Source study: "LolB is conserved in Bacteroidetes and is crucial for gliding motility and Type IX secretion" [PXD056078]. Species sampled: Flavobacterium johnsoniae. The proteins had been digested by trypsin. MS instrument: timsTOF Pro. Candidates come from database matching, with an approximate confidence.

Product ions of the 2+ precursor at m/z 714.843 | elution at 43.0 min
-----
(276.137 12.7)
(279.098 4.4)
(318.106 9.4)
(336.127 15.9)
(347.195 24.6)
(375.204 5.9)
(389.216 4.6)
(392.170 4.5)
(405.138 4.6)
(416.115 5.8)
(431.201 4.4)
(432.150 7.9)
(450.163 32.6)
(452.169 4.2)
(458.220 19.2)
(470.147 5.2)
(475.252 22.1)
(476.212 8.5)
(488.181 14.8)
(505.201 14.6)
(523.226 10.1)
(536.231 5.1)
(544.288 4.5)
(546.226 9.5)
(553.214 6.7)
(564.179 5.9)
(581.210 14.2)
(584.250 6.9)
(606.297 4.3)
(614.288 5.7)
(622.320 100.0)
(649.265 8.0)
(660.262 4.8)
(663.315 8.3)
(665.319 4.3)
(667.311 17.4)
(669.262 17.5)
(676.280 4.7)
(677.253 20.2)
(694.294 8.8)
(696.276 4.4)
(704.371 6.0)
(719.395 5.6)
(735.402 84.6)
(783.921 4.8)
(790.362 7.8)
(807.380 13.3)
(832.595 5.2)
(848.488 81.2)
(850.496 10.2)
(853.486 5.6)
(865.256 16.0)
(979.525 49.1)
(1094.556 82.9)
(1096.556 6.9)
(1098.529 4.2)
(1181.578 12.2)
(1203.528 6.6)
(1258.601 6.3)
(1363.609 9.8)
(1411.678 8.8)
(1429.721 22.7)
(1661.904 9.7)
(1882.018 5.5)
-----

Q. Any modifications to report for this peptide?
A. No, none.

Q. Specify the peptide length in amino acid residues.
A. Number of residues: 12.

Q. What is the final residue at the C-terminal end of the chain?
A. Lysine, written K.

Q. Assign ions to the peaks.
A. internal FQ (276.137) | internal YD (279.098) | b3-NH3 (318.106) | y3 (347.195) | internal IFQ (389.216) | b4-H2O (432.150) | b4 (450.163) | y4-NH3 (458.220) | y4 (475.252) | internal FQAE (476.212) | internal YDML (523.226) | b5-NH3 (564.179) | b5 (581.210) | y5 (622.320) | b6-H2O (676.280) | b6-NH3 (677.253) | b6 (694.294) | y6 (735.402) | b7 (807.380) | y7 (848.488) | y8 (979.525) | y9 (1094.556)

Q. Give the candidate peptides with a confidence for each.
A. NGYDMLIFQAEK
Certainty: high
Runners-up: nothing close

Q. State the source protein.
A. Shikimate dehydrogenase (SAMN05444388_105337, A0A1M5PDT7), residues 231 to 242.